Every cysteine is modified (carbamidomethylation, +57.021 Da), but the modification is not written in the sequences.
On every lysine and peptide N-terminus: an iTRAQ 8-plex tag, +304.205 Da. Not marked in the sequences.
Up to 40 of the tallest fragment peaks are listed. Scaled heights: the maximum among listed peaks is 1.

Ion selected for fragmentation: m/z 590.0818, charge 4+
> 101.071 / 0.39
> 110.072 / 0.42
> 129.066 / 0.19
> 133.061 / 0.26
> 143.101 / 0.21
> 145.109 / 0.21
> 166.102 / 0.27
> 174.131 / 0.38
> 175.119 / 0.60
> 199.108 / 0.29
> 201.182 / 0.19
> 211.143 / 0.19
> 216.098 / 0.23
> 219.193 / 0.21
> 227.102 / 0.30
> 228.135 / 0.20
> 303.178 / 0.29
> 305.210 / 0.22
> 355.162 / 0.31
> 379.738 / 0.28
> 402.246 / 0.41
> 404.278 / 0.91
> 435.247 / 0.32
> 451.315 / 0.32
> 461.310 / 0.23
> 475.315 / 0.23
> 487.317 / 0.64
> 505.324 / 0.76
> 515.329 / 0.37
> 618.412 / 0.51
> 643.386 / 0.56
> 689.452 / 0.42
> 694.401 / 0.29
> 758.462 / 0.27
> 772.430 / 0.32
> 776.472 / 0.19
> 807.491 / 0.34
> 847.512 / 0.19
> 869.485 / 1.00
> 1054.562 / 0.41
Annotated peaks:
175.119  y1 +R
303.178  y2 +Q
402.246  y3 +V
515.329  y4 +L
643.386  y5 +Q
772.430  y6 +E
869.485  y7 +P
435.247  y7^2+
1054.562  y10 +GGA
404.278  b1 +V
505.324  b2 +T
618.412  b3 +L
689.452  b4 +A
776.472  b5 +S
847.512  b6 +A
487.317  b2-H2O
758.462  b5-H2O
129.066  GA internal
199.108  PE-CO internal
216.098  SQ internal
227.102  PE internal
228.135  VQ internal
355.162  PEQ internal
101.071  immonium Q
305.210  whole tag
Putative peptide: VTLASASQQLGGAPEQLVQR
Posterior probability: 0.99
Modified residues: only the fixed ones
Molecular formula: C94[13C]7H173N30[15N]O33
Calculated mass: 2356.3017 Da
Bond coverage: 14 of 19
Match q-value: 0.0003
Protein: Perilipin (A0A6G7QDF4)
Position in protein: 263-282
Taxon: Ctenopharyngodon idella
Order not fixed by the main ion series: S7-L10, G11-A13

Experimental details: The peptides result from digestion with trypsin. Analysis was carried out on Q Exactive.